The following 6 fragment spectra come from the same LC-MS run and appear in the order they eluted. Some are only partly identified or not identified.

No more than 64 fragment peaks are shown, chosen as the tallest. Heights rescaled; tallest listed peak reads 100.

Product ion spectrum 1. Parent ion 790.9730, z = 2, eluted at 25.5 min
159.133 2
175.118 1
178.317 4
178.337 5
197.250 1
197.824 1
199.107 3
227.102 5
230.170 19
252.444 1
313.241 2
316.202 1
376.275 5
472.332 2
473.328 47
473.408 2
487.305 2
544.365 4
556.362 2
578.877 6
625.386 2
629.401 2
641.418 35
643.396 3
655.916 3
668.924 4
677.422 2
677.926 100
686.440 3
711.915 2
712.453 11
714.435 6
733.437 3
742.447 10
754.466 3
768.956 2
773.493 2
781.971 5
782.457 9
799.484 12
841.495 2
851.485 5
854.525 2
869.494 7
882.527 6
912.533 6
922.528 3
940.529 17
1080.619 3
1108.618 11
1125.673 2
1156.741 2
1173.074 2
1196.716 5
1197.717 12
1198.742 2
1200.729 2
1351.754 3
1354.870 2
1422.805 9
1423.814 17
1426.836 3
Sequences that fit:
  PEPTK(tmt)SAPAPK(tmt), probability 0.99
Elemental formula: C66[13C]8H123N15[15N]2O20
Error: -1.6 ppm
Share of listed intensity explained: 77%
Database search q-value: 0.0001
Labelled peaks:
159.133 2 ?
175.118 1 ?
178.317 4 ?
178.337 5 ?
197.250 1 ?
197.824 1 ?
199.107 3 a2
227.102 5 b2
230.170 19 cleaved tag
252.444 1 ?
313.241 2 ?
316.202 1 ?
376.275 5 y1
472.332 2 ?
473.328 47 y2
473.408 2 ?
487.305 2 ?
544.365 4 y3
556.362 2 PTK(tmt) internal
578.877 6 y7^2
625.386 2 ?
629.401 2 y8^2
641.418 35 y4
643.396 3 PTK(tmt)S internal
655.916 3 ?
668.924 4 y9-18^2
677.422 2 ?
677.926 100 y9^2
686.440 3 ?
711.915 2 ?
712.453 11 y5
714.435 6 PTK(tmt)SA internal
733.437 3 y10-18^2
742.447 10 y10^2
754.466 3 a5
768.956 2 ?
773.493 2 ?
781.971 5 parent-18^2
782.457 9 b5
799.484 12 y6
841.495 2 a6
851.485 5 b6-18
854.525 2 ?
869.494 7 b6
882.527 6 ?
912.533 6 a7
922.528 3 b7-18
940.529 17 b7
1080.619 3 a9
1108.618 11 b9
1125.673 2 ?
1156.741 2 y7
1173.074 2 ?
1196.716 5 ?
1197.717 12 ?
1198.742 2 ?
1200.729 2 ?
1351.754 3 ?
1354.870 2 ?
1422.805 9 ?
1423.814 17 ?
1426.836 3 ?

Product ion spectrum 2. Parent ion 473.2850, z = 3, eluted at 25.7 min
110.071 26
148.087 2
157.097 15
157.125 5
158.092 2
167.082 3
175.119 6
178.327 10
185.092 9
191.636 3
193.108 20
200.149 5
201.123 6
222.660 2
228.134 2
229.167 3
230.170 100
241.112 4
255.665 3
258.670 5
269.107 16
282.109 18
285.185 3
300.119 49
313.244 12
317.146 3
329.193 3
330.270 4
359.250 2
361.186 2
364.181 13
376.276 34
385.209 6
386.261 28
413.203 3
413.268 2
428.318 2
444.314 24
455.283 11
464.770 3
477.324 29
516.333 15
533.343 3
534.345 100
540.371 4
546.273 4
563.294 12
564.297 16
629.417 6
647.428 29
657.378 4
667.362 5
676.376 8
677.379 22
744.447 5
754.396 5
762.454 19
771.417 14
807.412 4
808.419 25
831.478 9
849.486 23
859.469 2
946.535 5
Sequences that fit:
  NK(tmt)PSDLGTK(tmt), probability 0.99
Elemental formula: C56[13C]8H110N14[15N]2O19
Error: -0.7 ppm
Share of listed intensity explained: 65%
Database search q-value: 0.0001
Labelled peaks:
110.071 26 ?
148.087 2 ?
157.097 15 PS-28 internal
157.125 5 ?
158.092 2 ?
167.082 3 PS-18 internal
175.119 6 ?
178.327 10 ?
185.092 9 PS internal
191.636 3 ?
193.108 20 ?
200.149 5 ?
201.123 6 ?
222.660 2 ?
228.134 2 ?
229.167 3 ?
230.170 100 cleaved tag
241.112 4 ?
255.665 3 ?
258.670 5 y3-18^2
269.107 16 ?
282.109 18 PSD-18 internal
285.185 3 b3^2
300.119 49 PSD internal
313.244 12 ?
317.146 3 ?
329.193 3 ?
330.270 4 ?
359.250 2 y1-17
361.186 2 ?
364.181 13 ?
376.276 34 y1
385.209 6 ?
386.261 28 ?
413.203 3 PSDL internal
413.268 2 ?
428.318 2 ?
444.314 24 a2
455.283 11 b2-17
464.770 3 y7-18^2
477.324 29 y2
516.333 15 y3-18
533.343 3 ?
534.345 100 y3
540.371 4 ?
546.273 4 ?
563.294 12 ?
564.297 16 ?
629.417 6 y4-18
647.428 29 y4
657.378 4 K(tmt)PSD internal
667.362 5 ?
676.376 8 ?
677.379 22 ?
744.447 5 y5-18
754.396 5 b5-17
762.454 19 y5
771.417 14 b5
807.412 4 ?
808.419 25 ?
831.478 9 y6-18
849.486 23 y6
859.469 2 ?
946.535 5 y7

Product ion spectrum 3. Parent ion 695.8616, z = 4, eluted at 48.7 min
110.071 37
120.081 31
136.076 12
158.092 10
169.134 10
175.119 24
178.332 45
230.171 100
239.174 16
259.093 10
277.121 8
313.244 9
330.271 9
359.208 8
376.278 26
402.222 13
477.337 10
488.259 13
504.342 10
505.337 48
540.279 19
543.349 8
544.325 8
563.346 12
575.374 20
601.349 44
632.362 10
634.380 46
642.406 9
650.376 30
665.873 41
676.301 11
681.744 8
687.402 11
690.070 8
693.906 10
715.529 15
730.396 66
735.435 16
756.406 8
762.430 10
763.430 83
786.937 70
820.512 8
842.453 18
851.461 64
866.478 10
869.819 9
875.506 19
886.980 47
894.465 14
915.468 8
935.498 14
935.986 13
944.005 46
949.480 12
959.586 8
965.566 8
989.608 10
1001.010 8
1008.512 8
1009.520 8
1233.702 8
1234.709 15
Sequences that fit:
  K(tmt)FEEMNAELEENK(tmt)ELAQNR, probability 0.99
Elemental formula: C113[13C]8H196N30[15N]2O40S
Error: -1.6 ppm
Share of listed intensity explained: 65%
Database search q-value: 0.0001
Labelled peaks:
110.071 37 ?
120.081 31 F immonium
136.076 12 ?
158.092 10 y1-17
169.134 10 ?
175.119 24 y1
178.332 45 ?
230.171 100 cleaved tag
239.174 16 ?
259.093 10 EE internal
277.121 8 FE internal
313.244 9 ?
330.271 9 a1
359.208 8 ?
376.278 26 ?
402.222 13 ?
477.337 10 a2
488.259 13 y4
504.342 10 ?
505.337 48 b2
540.279 19 b7^2
543.349 8 ?
544.325 8 y7^2
563.346 12 ?
575.374 20 ?
601.349 44 y5
632.362 10 ?
634.380 46 b3
642.406 9 ?
650.376 30 ?
665.873 41 y9^2
676.301 11 ?
681.744 8 ?
687.402 11 ?
690.070 8 ?
693.906 10 ?
715.529 15 ?
730.396 66 y6
735.435 16 a4
756.406 8 ?
762.430 10 ?
763.430 83 b4
786.937 70 y11^2
820.512 8 ?
842.453 18 y12-18^2
851.461 64 y12^2
866.478 10 ?
869.819 9 ?
875.506 19 ?
886.980 47 y13^2
894.465 14 b5
915.468 8 ?
935.498 14 y14-17^2
935.986 13 ?
944.005 46 y14^2
949.480 12 ?
959.586 8 ?
965.566 8 ?
989.608 10 ?
1001.010 8 y15-17^2
1008.512 8 b6
1009.520 8 y15^2
1233.702 8 ?
1234.709 15 ?

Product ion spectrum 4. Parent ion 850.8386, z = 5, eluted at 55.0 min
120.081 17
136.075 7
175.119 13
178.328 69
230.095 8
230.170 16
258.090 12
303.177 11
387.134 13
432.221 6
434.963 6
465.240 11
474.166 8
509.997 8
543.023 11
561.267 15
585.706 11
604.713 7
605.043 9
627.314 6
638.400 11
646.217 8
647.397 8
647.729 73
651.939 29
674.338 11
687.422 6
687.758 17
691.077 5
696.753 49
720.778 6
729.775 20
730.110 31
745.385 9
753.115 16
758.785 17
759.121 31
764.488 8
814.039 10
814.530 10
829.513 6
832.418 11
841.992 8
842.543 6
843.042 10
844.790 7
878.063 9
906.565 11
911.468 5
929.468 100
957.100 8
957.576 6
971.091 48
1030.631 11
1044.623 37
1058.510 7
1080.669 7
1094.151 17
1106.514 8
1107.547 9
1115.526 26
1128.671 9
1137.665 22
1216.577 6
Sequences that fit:
  (tmt)-K(tmt)SATVK(tmt)PGAVGAGEFVSPC(cam)ESGDNTGEPSALEEQR isolated at M+1, probability 0.98
Elemental formula: C172[13C]12H297N46[15N]3O63S
Share of listed intensity explained: 78%
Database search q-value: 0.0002
Labelled peaks:
120.081 17 F immonium
136.075 7 ?
175.119 13 y1
178.328 69 ?
230.095 8 PC(cam)-28 internal
230.170 16 cleaved tag
258.090 12 PC(cam) internal
303.177 11 y2
387.134 13 PC(cam)E internal
432.221 6 y3
434.963 6 b6^3
465.240 11 y8^2
474.166 8 SPC(cam)E internal
509.997 8 b9^3
543.023 11 b10^3
561.267 15 y4
585.706 11 b12^3
604.713 7 b13^3
605.043 9 b13^3+i
627.314 6 ?
638.400 11 ?
646.217 8 PC(cam)ESGD internal
647.397 8 ?
647.729 73 b14^3
651.939 29 b6^2
674.338 11 y5
687.422 6 ?
687.758 17 ?
691.077 5 ?
696.753 49 b15^3
720.778 6 ?
729.775 20 b16^3
730.110 31 b16^3+i
745.385 9 y6
753.115 16 ?
758.785 17 b17^3
759.121 31 b17^3+i
764.488 8 b9^2
814.039 10 b10^2
814.530 10 ?
829.513 6 b4-17
832.418 11 y7
841.992 8 ?
842.543 6 b11^2
843.042 10 b11^2+i
844.790 7 ?
878.063 9 b12^2
906.565 11 b13^2
911.468 5 y8-18
929.468 100 y8
957.100 8 ?
957.576 6 ?
971.091 48 b14^2
1030.631 11 ?
1044.623 37 b15^2
1058.510 7 y9
1080.669 7 ?
1094.151 17 b16^2
1106.514 8 ?
1107.547 9 ?
1115.526 26 y10
1128.671 9 b17-18^2
1137.665 22 b17^2
1216.577 6 y11

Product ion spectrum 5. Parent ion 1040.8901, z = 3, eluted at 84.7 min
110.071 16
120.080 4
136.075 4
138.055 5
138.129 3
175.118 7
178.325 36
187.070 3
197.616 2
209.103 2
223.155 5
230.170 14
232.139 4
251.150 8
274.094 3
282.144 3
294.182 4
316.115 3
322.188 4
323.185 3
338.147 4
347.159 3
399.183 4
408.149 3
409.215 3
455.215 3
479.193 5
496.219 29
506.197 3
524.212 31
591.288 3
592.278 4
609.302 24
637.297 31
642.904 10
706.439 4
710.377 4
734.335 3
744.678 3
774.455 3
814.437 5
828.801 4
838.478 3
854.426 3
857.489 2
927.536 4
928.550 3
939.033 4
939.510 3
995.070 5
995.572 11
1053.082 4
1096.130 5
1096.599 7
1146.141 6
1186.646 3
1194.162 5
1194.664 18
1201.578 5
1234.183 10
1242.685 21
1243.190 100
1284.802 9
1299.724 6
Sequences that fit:
  GEEAHLPPVSDLTVEFDK(tmt)LNLQNIGR, probability 0.90
Elemental formula: C135[13C]4H223N36[15N]O44
Error: +1.0 ppm
Share of listed intensity explained: 43%
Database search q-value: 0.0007
Labelled peaks:
110.071 16 H immonium
120.080 4 F immonium
136.075 4 ?
138.055 5 ?
138.129 3 ?
175.118 7 y1
178.325 36 ?
187.070 3 b2
197.616 2 ?
209.103 2 ?
223.155 5 ?
230.170 14 cleaved tag
232.139 4 y2
251.150 8 ?
274.094 3 ?
282.144 3 ?
294.182 4 PPV internal
316.115 3 b3
322.188 4 AHL internal
323.185 3 ?
338.147 4 EAH internal
347.159 3 ?
399.183 4 ?
408.149 3 ?
409.215 3 ?
455.215 3 ?
479.193 5 ?
496.219 29 ?
506.197 3 b5-18
524.212 31 b5
591.288 3 ?
592.278 4 ?
609.302 24 a6
637.297 31 b6
642.904 10 y9^2
706.439 4 ?
710.377 4 ?
734.335 3 b7
744.678 3 ?
774.455 3 ?
814.437 5 y7
828.801 4 ?
838.478 3 y12^2
854.426 3 ?
857.489 2 ?
927.536 4 y8
928.550 3 ?
939.033 4 ?
939.510 3 ?
995.070 5 y15^2
995.572 11 y15^2+i
1053.082 4 ?
1096.130 5 ?
1096.599 7 ?
1146.141 6 ?
1186.646 3 ?
1194.162 5 y19^2
1194.664 18 ?
1201.578 5 ?
1234.183 10 y20-17^2
1242.685 21 y20^2
1243.190 100 ?
1284.802 9 y9
1299.724 6 ?

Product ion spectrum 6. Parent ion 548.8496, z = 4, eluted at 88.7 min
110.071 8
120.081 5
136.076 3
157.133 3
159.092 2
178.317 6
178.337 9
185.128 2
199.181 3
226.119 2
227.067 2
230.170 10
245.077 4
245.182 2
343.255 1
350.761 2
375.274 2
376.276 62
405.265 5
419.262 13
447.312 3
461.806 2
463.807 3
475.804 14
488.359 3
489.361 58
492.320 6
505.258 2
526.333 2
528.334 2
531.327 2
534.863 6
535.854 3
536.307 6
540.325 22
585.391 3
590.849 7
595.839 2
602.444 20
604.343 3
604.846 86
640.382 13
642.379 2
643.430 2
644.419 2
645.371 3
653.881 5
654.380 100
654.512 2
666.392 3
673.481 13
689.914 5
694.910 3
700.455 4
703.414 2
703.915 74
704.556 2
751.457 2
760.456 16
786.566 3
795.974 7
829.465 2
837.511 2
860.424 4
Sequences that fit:
  (tmt)-KALTGHLEEVVLALLK(tmt), probability 0.75
  K(tmt)ALTGHLEEVVLALLK(tmt), probability 0.20
The site of the modification is ambiguous.
Labelled peaks under the best match:
110.071 8 H immonium
120.081 5 ?
136.076 3 ?
157.133 3 AL-28 internal
159.092 2 ?
178.317 6 ?
178.337 9 ?
185.128 2 AL internal
199.181 3 ?
226.119 2 ?
227.067 2 ?
230.170 10 cleaved tag
245.077 4 ?
245.182 2 y2^2
343.255 1 ?
350.761 2 ?
375.274 2 ?
376.276 62 y1
405.265 5 ?
419.262 13 b6^2
447.312 3 ?
461.806 2 ?
463.807 3 ?
475.804 14 b7^2
488.359 3 ?
489.361 58 y2
492.320 6 ?
505.258 2 ?
526.333 2 ?
528.334 2 ?
531.327 2 ?
534.863 6 ?
535.854 3 ?
536.307 6 ?
540.325 22 b8^2
585.391 3 ?
590.849 7 ?
595.839 2 b9-18^2
602.444 20 y3
604.343 3 ?
604.846 86 b9^2
640.382 13 ?
642.379 2 ?
643.430 2 b4
644.419 2 ?
645.371 3 b10-18^2
653.881 5 ?
654.380 100 b10^2
654.512 2 ?
666.392 3 ?
673.481 13 y4
689.914 5 ?
694.910 3 b11-18^2
700.455 4 b5
703.414 2 ?
703.915 74 b11^2
704.556 2 ?
751.457 2 b12-18^2
760.456 16 b12^2
786.566 3 y5
795.974 7 b13^2
829.465 2 ?
837.511 2 b6
860.424 4 ?

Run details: The sample originates from Homo sapiens. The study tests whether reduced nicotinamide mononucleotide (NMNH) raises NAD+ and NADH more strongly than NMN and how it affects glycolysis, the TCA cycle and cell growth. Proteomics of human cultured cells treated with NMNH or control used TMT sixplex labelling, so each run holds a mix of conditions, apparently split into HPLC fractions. Experimental condition: material: cultured cells. Digest: trypsin. Instrument = Orbitrap Fusion Lumos; fragmentation = HCD.